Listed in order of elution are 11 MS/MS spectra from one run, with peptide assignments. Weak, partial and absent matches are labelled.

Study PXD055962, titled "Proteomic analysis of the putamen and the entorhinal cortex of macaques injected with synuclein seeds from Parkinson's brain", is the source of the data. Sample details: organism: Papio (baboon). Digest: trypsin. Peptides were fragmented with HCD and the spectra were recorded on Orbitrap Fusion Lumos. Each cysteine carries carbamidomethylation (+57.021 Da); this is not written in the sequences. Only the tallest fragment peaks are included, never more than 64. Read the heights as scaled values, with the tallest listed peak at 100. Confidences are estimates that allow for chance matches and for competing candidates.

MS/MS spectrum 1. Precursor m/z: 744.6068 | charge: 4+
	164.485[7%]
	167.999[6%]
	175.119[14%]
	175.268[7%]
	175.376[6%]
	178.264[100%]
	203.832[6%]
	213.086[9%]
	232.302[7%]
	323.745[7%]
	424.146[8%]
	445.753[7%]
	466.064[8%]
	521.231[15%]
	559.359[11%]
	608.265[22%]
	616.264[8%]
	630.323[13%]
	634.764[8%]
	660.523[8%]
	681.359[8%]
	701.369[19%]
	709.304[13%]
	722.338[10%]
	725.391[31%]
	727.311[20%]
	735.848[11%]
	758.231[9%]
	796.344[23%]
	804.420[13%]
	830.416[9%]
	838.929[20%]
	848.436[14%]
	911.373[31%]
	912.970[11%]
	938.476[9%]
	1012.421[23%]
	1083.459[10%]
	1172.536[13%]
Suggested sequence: QEKPTEKPAETPVATSPTATDSTSGDSSR [90%]
Mods: none; Cleavages seen: 8 of 28; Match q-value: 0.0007; Residues whose order the peaks leave open: Q1-T15, S16-T18, S22-T23, G25-S28
Peaks accounted for:
	164.485[7%] (?)
	167.999[6%] (?)
	175.119[14%] (y1)
	175.268[7%] (?)
	175.376[6%] (?)
	178.264[100%] (?)
	203.832[6%] (?)
	213.086[9%] (?)
	232.302[7%] (?)
	323.745[7%] (?)
	424.146[8%] (?)
	445.753[7%] (?)
	466.064[8%] (?)
	521.231[15%] (y5)
	559.359[11%] (?)
	608.265[22%] (y6)
	616.264[8%] (?)
	630.323[13%] (?)
	634.764[8%] (?)
	660.523[8%] (?)
	681.359[8%] (?)
	701.369[19%] (?)
	709.304[13%] (?)
	722.338[10%] (?)
	725.391[31%] (?)
	727.311[20%] (?)
	735.848[11%] (?)
	758.231[9%] (?)
	796.344[23%] (y8)
	804.420[13%] (b15++)
	830.416[9%] (?)
	838.929[20%] (b16-H2O++)
	848.436[14%] (?)
	911.373[31%] (y9)
	912.970[11%] (?)
	938.476[9%] (?)
	1012.421[23%] (y10)
	1083.459[10%] (y11)
	1172.536[13%] (?)

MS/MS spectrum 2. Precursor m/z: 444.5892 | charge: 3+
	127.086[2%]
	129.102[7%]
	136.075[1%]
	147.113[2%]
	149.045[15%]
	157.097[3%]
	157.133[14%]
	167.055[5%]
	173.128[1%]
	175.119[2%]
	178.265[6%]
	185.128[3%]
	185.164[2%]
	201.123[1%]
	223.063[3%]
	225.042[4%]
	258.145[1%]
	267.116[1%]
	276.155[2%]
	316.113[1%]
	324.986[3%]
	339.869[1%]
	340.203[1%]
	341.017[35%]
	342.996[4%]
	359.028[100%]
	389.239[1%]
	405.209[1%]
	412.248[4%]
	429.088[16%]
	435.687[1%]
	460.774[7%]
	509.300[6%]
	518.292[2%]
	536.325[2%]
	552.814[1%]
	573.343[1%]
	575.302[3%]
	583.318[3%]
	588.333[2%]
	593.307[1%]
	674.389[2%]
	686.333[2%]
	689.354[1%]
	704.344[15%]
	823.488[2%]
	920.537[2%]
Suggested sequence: GVASPPPGGALRPR [90%]
Mods: none; Cleavages seen: 6 of 13; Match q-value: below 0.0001; Residues whose order the peaks leave open: G1-V2, P7-P13
Peaks accounted for:
	127.086[2%] (?)
	129.102[7%] (a2)
	136.075[1%] (?)
	147.113[2%] (?)
	149.045[15%] (?)
	157.097[3%] (b2)
	157.133[14%] (?)
	167.055[5%] (?)
	173.128[1%] (?)
	175.119[2%] (y1)
	178.265[6%] (?)
	185.128[3%] (?)
	185.164[2%] (?)
	201.123[1%] (?)
	223.063[3%] (?)
	225.042[4%] (?)
	258.145[1%] (?)
	267.116[1%] (?)
	276.155[2%] (?)
	316.113[1%] (?)
	324.986[3%] (?)
	339.869[1%] (?)
	340.203[1%] (?)
	341.017[35%] (?)
	342.996[4%] (?)
	359.028[100%] (?)
	389.239[1%] (?)
	405.209[1%] (?)
	412.248[4%] (y8++)
	429.088[16%] (?)
	435.687[1%] (?)
	460.774[7%] (y9++)
	509.300[6%] (y10++)
	518.292[2%] (?)
	536.325[2%] (?)
	552.814[1%] (y11++)
	573.343[1%] (?)
	575.302[3%] (?)
	583.318[3%] (?)
	588.333[2%] (y12++)
	593.307[1%] (?)
	674.389[2%] (?)
	686.333[2%] (?)
	689.354[1%] (?)
	704.344[15%] (?)
	823.488[2%] (y8)
	920.537[2%] (y9)

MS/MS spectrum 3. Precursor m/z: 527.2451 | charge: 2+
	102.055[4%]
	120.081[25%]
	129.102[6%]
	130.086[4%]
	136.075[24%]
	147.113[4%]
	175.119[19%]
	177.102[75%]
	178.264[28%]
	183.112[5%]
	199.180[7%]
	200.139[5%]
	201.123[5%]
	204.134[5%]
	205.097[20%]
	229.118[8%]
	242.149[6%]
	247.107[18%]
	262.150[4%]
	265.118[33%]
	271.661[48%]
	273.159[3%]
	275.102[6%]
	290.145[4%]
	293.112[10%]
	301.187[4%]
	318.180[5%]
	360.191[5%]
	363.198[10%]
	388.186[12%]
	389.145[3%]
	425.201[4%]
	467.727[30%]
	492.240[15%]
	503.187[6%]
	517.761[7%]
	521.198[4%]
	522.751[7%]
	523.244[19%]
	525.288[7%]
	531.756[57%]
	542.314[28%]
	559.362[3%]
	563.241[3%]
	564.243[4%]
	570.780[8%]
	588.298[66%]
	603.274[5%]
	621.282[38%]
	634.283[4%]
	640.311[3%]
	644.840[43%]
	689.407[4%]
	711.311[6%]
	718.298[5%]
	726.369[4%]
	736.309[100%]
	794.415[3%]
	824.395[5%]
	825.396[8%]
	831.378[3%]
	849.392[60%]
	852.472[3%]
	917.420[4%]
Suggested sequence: GFLDEETSR [99%]
Mods: none; Cleavages seen: 7 of 8; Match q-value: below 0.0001; Residues whose order the peaks leave open: G1-F2
Peaks accounted for:
	102.055[4%] (imm(E))
	120.081[25%] (imm(F))
	129.102[6%] (?)
	130.086[4%] (?)
	136.075[24%] (?)
	147.113[4%] (?)
	175.119[19%] (y1)
	177.102[75%] (a2)
	178.264[28%] (?)
	183.112[5%] (?)
	199.180[7%] (?)
	200.139[5%] (?)
	201.123[5%] (?)
	204.134[5%] (?)
	205.097[20%] (b2)
	229.118[8%] (?)
	242.149[6%] (?)
	247.107[18%] (?)
	262.150[4%] (y2)
	265.118[33%] (?)
	271.661[48%] (?)
	273.159[3%] (?)
	275.102[6%] (?)
	290.145[4%] (?)
	293.112[10%] (?)
	301.187[4%] (?)
	318.180[5%] (b3)
	360.191[5%] (?)
	363.198[10%] (y3)
	388.186[12%] (?)
	389.145[3%] (?)
	425.201[4%] (y7++)
	467.727[30%] (?)
	492.240[15%] (y4)
	503.187[6%] (?)
	517.761[7%] (?)
	521.198[4%] (?)
	522.751[7%] (?)
	523.244[19%] (?)
	525.288[7%] (?)
	531.756[57%] (?)
	542.314[28%] (?)
	559.362[3%] (?)
	563.241[3%] (?)
	564.243[4%] (?)
	570.780[8%] (?)
	588.298[66%] (?)
	603.274[5%] (y5-H2O)
	621.282[38%] (y5)
	634.283[4%] (?)
	640.311[3%] (?)
	644.840[43%] (?)
	689.407[4%] (?)
	711.311[6%] (?)
	718.298[5%] (y6-H2O)
	726.369[4%] (?)
	736.309[100%] (y6)
	794.415[3%] (?)
	824.395[5%] (?)
	825.396[8%] (?)
	831.378[3%] (y7-H2O)
	849.392[60%] (y7)
	852.472[3%] (?)
	917.420[4%] (?)

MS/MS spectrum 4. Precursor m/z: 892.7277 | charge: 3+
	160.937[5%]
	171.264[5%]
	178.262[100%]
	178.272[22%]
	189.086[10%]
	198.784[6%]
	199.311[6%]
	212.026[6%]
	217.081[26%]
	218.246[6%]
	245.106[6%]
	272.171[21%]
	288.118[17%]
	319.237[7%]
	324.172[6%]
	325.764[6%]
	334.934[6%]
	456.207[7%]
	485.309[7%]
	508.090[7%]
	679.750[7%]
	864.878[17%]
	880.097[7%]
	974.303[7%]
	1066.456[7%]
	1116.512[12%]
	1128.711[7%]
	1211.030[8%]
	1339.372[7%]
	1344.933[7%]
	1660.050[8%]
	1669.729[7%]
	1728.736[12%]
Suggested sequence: SEAASVSTTNPSQGEDFKMDEGNFK [60%]
Peaks accounted for:
	160.937[5%] (?)
	171.264[5%] (?)
	178.262[100%] (?)
	178.272[22%] (?)
	189.086[10%] (a2)
	198.784[6%] (?)
	199.311[6%] (?)
	212.026[6%] (?)
	217.081[26%] (b2)
	218.246[6%] (?)
	245.106[6%] (?)
	272.171[21%] (?)
	288.118[17%] (b3)
	319.237[7%] (?)
	324.172[6%] (?)
	325.764[6%] (?)
	334.934[6%] (?)
	456.207[7%] (?)
	485.309[7%] (?)
	508.090[7%] (?)
	679.750[7%] (?)
	864.878[17%] (y15++)
	880.097[7%] (?)
	974.303[7%] (?)
	1066.456[7%] (y19++)
	1116.512[12%] (?)
	1128.711[7%] (?)
	1211.030[8%] (?)
	1339.372[7%] (?)
	1344.933[7%] (?)
	1660.050[8%] (?)
	1669.729[7%] (?)
	1728.736[12%] (y15)

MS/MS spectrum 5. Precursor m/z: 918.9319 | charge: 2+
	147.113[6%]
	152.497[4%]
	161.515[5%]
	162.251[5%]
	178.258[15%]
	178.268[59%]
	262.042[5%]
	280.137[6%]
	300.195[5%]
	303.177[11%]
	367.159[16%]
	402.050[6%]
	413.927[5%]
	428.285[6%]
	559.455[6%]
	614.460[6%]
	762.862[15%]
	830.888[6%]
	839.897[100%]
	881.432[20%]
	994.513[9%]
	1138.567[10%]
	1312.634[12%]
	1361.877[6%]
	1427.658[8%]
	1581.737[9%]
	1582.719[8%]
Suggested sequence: GTPGPDSSGSLGSGEFTGVK [90%]
Mods: none; Cleavages seen: 9 of 19; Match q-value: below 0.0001; Residues whose order the peaks leave open: G1-T2, G9-S10, G12-V19
Peaks accounted for:
	147.113[6%] (y1)
	152.497[4%] (?)
	161.515[5%] (?)
	162.251[5%] (?)
	178.258[15%] (?)
	178.268[59%] (?)
	262.042[5%] (?)
	280.137[6%] (?)
	300.195[5%] (?)
	303.177[11%] (?)
	367.159[16%] (PGPD internal)
	402.050[6%] (?)
	413.927[5%] (?)
	428.285[6%] (?)
	559.455[6%] (?)
	614.460[6%] (?)
	762.862[15%] (y16++)
	830.888[6%] (y18-H2O++)
	839.897[100%] (y18++)
	881.432[20%] (y9)
	994.513[9%] (y10)
	1138.567[10%] (y12)
	1312.634[12%] (y14)
	1361.877[6%] (?)
	1427.658[8%] (y15)
	1581.737[9%] (y17)
	1582.719[8%] (?)

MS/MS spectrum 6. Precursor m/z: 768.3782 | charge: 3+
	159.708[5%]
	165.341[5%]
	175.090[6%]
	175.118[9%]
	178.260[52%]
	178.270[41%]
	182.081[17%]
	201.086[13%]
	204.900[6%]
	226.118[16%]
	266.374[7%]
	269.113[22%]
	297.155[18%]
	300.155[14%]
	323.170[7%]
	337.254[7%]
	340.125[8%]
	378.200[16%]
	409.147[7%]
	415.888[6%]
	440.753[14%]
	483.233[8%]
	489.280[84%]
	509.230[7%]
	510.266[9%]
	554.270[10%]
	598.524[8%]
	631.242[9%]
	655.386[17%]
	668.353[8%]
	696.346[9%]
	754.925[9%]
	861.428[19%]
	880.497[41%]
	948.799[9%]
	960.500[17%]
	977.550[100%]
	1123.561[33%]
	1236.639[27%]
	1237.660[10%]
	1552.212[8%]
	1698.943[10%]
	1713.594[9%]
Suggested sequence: AAAPQAWAGPM[Oxidation]EEPPQAQAPLR [90%]
Mods: oxidation on M11; Cleavages seen: 6 of 21; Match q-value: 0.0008; Residues whose order the peaks leave open: A1-A6, A8-E13, P15-Q16, A17-L21
Peaks accounted for:
	159.708[5%] (?)
	165.341[5%] (?)
	175.090[6%] (?)
	175.118[9%] (y1)
	178.260[52%] (?)
	178.270[41%] (?)
	182.081[17%] (?)
	201.086[13%] (?)
	204.900[6%] (?)
	226.118[16%] (AGP internal)
	266.374[7%] (?)
	269.113[22%] (?)
	297.155[18%] (APQ internal)
	300.155[14%] (?)
	323.170[7%] (PPQ internal)
	337.254[7%] (?)
	340.125[8%] (?)
	378.200[16%] (?)
	409.147[7%] (?)
	415.888[6%] (?)
	440.753[14%] (y8++)
	483.233[8%] (PQAW internal)
	489.280[84%] (y9++)
	509.230[7%] (?)
	510.266[9%] (b6)
	554.270[10%] (PQAWA internal)
	598.524[8%] (?)
	631.242[9%] (?)
	655.386[17%] (y6)
	668.353[8%] (a7)
	696.346[9%] (b7)
	754.925[9%] (?)
	861.428[19%] (?)
	880.497[41%] (y8)
	948.799[9%] (?)
	960.500[17%] (?)
	977.550[100%] (y9)
	1123.561[33%] (?)
	1236.639[27%] (?)
	1237.660[10%] (?)
	1552.212[8%] (?)
	1698.943[10%] (?)
	1713.594[9%] (?)
Likely also present: EAVLYVDSQEAALK/2 at m/z 768.40, with b2 (201.086) | b3 (300.155) | y8 (861.428) | y9 (960.500) | y10 (1123.561) | y11 (1236.639)

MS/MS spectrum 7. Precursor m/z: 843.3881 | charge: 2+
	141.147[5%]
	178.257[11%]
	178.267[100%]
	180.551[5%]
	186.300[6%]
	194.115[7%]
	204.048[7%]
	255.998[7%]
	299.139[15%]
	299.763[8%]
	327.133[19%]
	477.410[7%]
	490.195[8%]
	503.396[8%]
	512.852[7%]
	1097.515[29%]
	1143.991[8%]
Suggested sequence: YYYVPADFVEYEK [90%]
Mods: none; Cleavages seen: 3 of 12; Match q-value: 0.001; Residues whose order the peaks leave open: P5-K13
Peaks accounted for:
	141.147[5%] (?)
	178.257[11%] (?)
	178.267[100%] (?)
	180.551[5%] (?)
	186.300[6%] (?)
	194.115[7%] (?)
	204.048[7%] (?)
	255.998[7%] (?)
	299.139[15%] (a2)
	299.763[8%] (?)
	327.133[19%] (b2)
	477.410[7%] (?)
	490.195[8%] (b3)
	503.396[8%] (?)
	512.852[7%] (?)
	1097.515[29%] (y9)
	1143.991[8%] (?)

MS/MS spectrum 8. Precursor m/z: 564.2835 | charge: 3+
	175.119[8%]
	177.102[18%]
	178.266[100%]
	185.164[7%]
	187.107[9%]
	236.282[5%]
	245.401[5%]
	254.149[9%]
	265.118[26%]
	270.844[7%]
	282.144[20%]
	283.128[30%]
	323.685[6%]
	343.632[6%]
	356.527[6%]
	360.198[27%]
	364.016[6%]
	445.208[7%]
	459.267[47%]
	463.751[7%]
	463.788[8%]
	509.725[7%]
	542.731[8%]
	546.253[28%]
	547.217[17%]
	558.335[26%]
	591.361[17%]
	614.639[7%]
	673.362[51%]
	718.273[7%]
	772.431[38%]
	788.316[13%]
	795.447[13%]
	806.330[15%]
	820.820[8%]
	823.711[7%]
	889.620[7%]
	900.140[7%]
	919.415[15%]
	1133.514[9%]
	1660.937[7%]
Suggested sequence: GFGTDEQAIVDVVANR [90%]
Mods: none; Cleavages seen: 7 of 15; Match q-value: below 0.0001; Residues whose order the peaks leave open: G1-A8, A14-N15
Peaks accounted for:
	175.119[8%] (y1)
	177.102[18%] (a2)
	178.266[100%] (?)
	185.164[7%] (?)
	187.107[9%] (?)
	236.282[5%] (?)
	245.401[5%] (?)
	254.149[9%] (?)
	265.118[26%] (?)
	270.844[7%] (?)
	282.144[20%] (?)
	283.128[30%] (?)
	323.685[6%] (?)
	343.632[6%] (?)
	356.527[6%] (?)
	360.198[27%] (y3)
	364.016[6%] (?)
	445.208[7%] (?)
	459.267[47%] (y4)
	463.751[7%] (?)
	463.788[8%] (?)
	509.725[7%] (?)
	542.731[8%] (?)
	546.253[28%] (?)
	547.217[17%] (?)
	558.335[26%] (y5)
	591.361[17%] (?)
	614.639[7%] (?)
	673.362[51%] (y6)
	718.273[7%] (b7-NH3)
	772.431[38%] (y7)
	788.316[13%] (b8-H2O)
	795.447[13%] (?)
	806.330[15%] (b8)
	820.820[8%] (?)
	823.711[7%] (?)
	889.620[7%] (?)
	900.140[7%] (?)
	919.415[15%] (b9)
	1133.514[9%] (b11)
	1660.937[7%] (?)

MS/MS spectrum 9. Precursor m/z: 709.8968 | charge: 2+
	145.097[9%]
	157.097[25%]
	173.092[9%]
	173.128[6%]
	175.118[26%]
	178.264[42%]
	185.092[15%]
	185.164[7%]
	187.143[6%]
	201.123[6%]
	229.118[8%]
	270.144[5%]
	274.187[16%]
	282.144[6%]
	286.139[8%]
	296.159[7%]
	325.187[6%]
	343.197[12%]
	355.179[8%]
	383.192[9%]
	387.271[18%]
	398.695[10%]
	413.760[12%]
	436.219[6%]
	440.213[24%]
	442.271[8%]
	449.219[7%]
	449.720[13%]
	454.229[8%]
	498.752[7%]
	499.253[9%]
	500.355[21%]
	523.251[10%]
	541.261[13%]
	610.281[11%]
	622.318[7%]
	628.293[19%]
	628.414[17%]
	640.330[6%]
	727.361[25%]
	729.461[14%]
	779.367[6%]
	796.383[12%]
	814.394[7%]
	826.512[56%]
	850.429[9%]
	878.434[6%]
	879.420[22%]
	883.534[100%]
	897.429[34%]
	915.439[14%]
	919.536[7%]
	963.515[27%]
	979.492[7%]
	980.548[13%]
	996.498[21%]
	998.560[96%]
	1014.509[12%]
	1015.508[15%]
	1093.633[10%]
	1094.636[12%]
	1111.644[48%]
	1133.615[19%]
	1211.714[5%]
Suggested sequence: TALGIIQEEGFLK [90%]
Mods: none; Cleavages seen: 5 of 12; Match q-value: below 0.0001; Residues whose order the peaks leave open: T1-A2, Q7-K13
Peaks accounted for:
	145.097[9%] (a2)
	157.097[25%] (?)
	173.092[9%] (b2)
	173.128[6%] (?)
	175.118[26%] (?)
	178.264[42%] (?)
	185.092[15%] (?)
	185.164[7%] (?)
	187.143[6%] (?)
	201.123[6%] (?)
	229.118[8%] (?)
	270.144[5%] (?)
	274.187[16%] (?)
	282.144[6%] (?)
	286.139[8%] (?)
	296.159[7%] (?)
	325.187[6%] (b4-H2O)
	343.197[12%] (b4)
	355.179[8%] (?)
	383.192[9%] (?)
	387.271[18%] (?)
	398.695[10%] (?)
	413.760[12%] (?)
	436.219[6%] (?)
	440.213[24%] (?)
	442.271[8%] (?)
	449.219[7%] (?)
	449.720[13%] (?)
	454.229[8%] (?)
	498.752[7%] (?)
	499.253[9%] (?)
	500.355[21%] (?)
	523.251[10%] (?)
	541.261[13%] (?)
	610.281[11%] (?)
	622.318[7%] (?)
	628.293[19%] (?)
	628.414[17%] (?)
	640.330[6%] (?)
	727.361[25%] (?)
	729.461[14%] (?)
	779.367[6%] (?)
	796.383[12%] (?)
	814.394[7%] (?)
	826.512[56%] (?)
	850.429[9%] (y7)
	878.434[6%] (?)
	879.420[22%] (?)
	883.534[100%] (?)
	897.429[34%] (?)
	915.439[14%] (?)
	919.536[7%] (?)
	963.515[27%] (y8)
	979.492[7%] (?)
	980.548[13%] (?)
	996.498[21%] (?)
	998.560[96%] (?)
	1014.509[12%] (?)
	1015.508[15%] (?)
	1093.633[10%] (?)
	1094.636[12%] (?)
	1111.644[48%] (?)
	1133.615[19%] (y10)
	1211.714[5%] (?)
Likely also present: SPPTSASVSTVIDGPTQILVR/3 at m/z 709.05, with y1 (175.118) | b2 (185.092) | y2 (274.187) | b3 (282.144) | b4 (383.192) | y3 (387.271) | y4 (500.355) | b6 (541.261) | b7 (628.293) | y5 (628.414) | b8 (727.361) | y6 (729.461) | b9 (814.394) | y7 (826.512) | y8 (883.534) | b10 (915.439) | y9 (998.560) | b11 (1014.509) | y10 (1111.644)

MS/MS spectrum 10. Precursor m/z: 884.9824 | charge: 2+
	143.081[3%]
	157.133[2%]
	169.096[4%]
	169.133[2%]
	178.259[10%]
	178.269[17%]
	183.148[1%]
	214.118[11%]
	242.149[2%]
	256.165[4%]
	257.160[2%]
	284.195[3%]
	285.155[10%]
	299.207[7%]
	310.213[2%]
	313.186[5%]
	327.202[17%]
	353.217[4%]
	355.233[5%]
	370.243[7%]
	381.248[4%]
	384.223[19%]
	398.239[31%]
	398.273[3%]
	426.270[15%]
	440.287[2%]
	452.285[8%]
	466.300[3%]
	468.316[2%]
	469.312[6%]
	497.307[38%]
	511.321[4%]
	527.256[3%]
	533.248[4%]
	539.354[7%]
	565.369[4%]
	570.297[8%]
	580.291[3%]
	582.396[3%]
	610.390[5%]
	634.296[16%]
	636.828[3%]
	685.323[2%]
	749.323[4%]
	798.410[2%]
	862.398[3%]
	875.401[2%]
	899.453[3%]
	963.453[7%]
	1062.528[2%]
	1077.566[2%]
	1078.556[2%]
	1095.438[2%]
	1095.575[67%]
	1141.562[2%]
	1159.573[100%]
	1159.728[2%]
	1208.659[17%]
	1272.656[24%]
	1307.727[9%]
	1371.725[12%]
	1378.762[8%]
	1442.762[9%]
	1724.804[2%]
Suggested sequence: AAAIAVLPVTLDTPM[Oxidation]NR [99%]
Mods: oxidation on M15; Cleavages seen: 12 of 16; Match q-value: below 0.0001; Residues whose order the peaks leave open: P14-R17
Peaks accounted for:
	143.081[3%] (b2)
	157.133[2%] (?)
	169.096[4%] (?)
	169.133[2%] (?)
	178.259[10%] (?)
	178.269[17%] (?)
	183.148[1%] (?)
	214.118[11%] (b3)
	242.149[2%] (?)
	256.165[4%] (AAI internal)
	257.160[2%] (?)
	284.195[3%] (IAV internal)
	285.155[10%] (?)
	299.207[7%] (a4)
	310.213[2%] (VLP internal)
	313.186[5%] (?)
	327.202[17%] (b4)
	353.217[4%] (?)
	355.233[5%] (AIAV internal)
	370.243[7%] (a5)
	381.248[4%] (AVLP internal)
	384.223[19%] (?)
	398.239[31%] (b5)
	398.273[3%] (?)
	426.270[15%] (?)
	440.287[2%] (?)
	452.285[8%] (?)
	466.300[3%] (?)
	468.316[2%] (?)
	469.312[6%] (a6)
	497.307[38%] (b6)
	511.321[4%] (?)
	527.256[3%] (?)
	533.248[4%] (y4)
	539.354[7%] (?)
	565.369[4%] (?)
	570.297[8%] (y5-CH4SO)
	580.291[3%] (y10++)
	582.396[3%] (a7)
	610.390[5%] (b7)
	634.296[16%] (y5)
	636.828[3%] (y11++)
	685.323[2%] (y6-CH4SO)
	749.323[4%] (y6)
	798.410[2%] (y7-CH4SO)
	862.398[3%] (y7)
	875.401[2%] (?)
	899.453[3%] (y8-CH4SO)
	963.453[7%] (y8)
	1062.528[2%] (y9)
	1077.566[2%] (?)
	1078.556[2%] (?)
	1095.438[2%] (?)
	1095.575[67%] (y10-CH4SO)
	1141.562[2%] (y10-H2O)
	1159.573[100%] (y10)
	1159.728[2%] (?)
	1208.659[17%] (y11-CH4SO)
	1272.656[24%] (y11)
	1307.727[9%] (y12-CH4SO)
	1371.725[12%] (y12)
	1378.762[8%] (y13-CH4SO)
	1442.762[9%] (y13)
	1724.804[2%] (?)

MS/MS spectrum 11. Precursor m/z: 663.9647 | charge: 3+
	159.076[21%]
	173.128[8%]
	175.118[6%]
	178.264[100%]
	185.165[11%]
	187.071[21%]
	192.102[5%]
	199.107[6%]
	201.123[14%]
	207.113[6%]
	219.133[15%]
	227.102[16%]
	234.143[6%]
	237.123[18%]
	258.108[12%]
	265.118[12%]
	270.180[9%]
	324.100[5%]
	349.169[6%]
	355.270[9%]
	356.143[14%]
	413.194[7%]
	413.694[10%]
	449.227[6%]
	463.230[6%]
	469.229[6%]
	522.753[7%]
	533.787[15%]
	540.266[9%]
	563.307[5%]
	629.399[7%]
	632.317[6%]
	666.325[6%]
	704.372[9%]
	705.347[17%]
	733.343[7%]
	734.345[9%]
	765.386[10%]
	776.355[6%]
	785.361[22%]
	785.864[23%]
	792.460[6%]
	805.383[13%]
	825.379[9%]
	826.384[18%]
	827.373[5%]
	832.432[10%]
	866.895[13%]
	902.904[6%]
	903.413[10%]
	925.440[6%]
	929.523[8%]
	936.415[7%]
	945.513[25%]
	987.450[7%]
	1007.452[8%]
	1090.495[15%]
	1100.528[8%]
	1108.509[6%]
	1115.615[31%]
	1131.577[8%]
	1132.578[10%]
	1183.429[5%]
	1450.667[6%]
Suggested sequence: DAAYCFMSDHYLEVLR [99%]
Mods: only the fixed ones; Cleavages seen: 9 of 15; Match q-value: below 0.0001; Residues whose order the peaks leave open: D1-A2, F6-M7, S8-D9, L12-L15
Peaks accounted for:
	159.076[21%] (a2)
	173.128[8%] (?)
	175.118[6%] (y1)
	178.264[100%] (?)
	185.165[11%] (?)
	187.071[21%] (b2)
	192.102[5%] (?)
	199.107[6%] (?)
	201.123[14%] (?)
	207.113[6%] (?)
	219.133[15%] (?)
	227.102[16%] (?)
	234.143[6%] (?)
	237.123[18%] (?)
	258.108[12%] (b3)
	265.118[12%] (?)
	270.180[9%] (?)
	324.100[5%] (?)
	349.169[6%] (?)
	355.270[9%] (?)
	356.143[14%] (?)
	413.194[7%] (?)
	413.694[10%] (?)
	449.227[6%] (?)
	463.230[6%] (?)
	469.229[6%] (?)
	522.753[7%] (?)
	533.787[15%] (?)
	540.266[9%] (?)
	563.307[5%] (?)
	629.399[7%] (y5)
	632.317[6%] (?)
	666.325[6%] (?)
	704.372[9%] (?)
	705.347[17%] (y11++)
	733.343[7%] (?)
	734.345[9%] (?)
	765.386[10%] (?)
	776.355[6%] (y12-H2O++)
	785.361[22%] (y12++)
	785.864[23%] (y12++ iso1)
	792.460[6%] (y6)
	805.383[13%] (?)
	825.379[9%] (?)
	826.384[18%] (?)
	827.373[5%] (?)
	832.432[10%] (?)
	866.895[13%] (y13++)
	902.904[6%] (?)
	903.413[10%] (?)
	925.440[6%] (?)
	929.523[8%] (y7)
	936.415[7%] (?)
	945.513[25%] (?)
	987.450[7%] (?)
	1007.452[8%] (?)
	1090.495[15%] (?)
	1100.528[8%] (?)
	1108.509[6%] (?)
	1115.615[31%] (?)
	1131.577[8%] (y9)
	1132.578[10%] (y9 iso1)
	1183.429[5%] (?)
	1450.667[6%] (?)